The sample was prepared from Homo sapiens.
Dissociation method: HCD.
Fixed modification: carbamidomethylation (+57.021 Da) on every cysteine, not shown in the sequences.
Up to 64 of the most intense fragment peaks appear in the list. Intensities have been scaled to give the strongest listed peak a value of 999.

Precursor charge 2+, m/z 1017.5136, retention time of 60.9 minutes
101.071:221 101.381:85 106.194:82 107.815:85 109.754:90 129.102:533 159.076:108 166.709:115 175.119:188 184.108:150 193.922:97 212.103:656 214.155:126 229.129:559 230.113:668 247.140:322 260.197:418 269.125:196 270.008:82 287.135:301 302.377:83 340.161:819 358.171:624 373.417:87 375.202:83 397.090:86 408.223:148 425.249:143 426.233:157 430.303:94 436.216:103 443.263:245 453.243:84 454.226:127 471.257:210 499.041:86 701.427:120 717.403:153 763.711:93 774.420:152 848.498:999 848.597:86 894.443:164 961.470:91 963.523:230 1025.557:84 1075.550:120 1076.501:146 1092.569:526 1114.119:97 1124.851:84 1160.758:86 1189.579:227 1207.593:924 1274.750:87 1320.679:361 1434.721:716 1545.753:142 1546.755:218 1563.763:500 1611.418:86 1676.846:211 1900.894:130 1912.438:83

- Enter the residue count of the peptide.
  Number of residues: 18.

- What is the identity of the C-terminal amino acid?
  L/I, that is, leucine or isoleucine.

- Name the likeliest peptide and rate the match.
  AGTQIENIDEDFRDGLKL
Match confidence: 99%

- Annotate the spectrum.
  260.197 y2, 430.303 y4, 701.427 y6, 848.498 y7, 963.523 y8, 1092.569 y9, 1207.593 y10, 1320.679 y11, 1434.721 y12, 1563.763 y13, 1676.846 y14, 230.113 b3, 358.171 b4, 471.257 b5, 1075.550 y9-17, 1189.579 y10-18, 1545.753 y13-18, 894.443 y15-17^2, 212.103 b3-18, 340.161 b4-18, 453.243 b5-18, 454.226 b5-17, 101.071 a2, 443.263 a5, 159.076 int. GT, 269.125 int. GTQ-18, 287.135 int. GTQ, 1546.755 y13-18 iso1

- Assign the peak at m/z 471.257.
  At m/z 471.257 the ion is b5, which denotes the first 5 residues (AGTQI), charge 1+.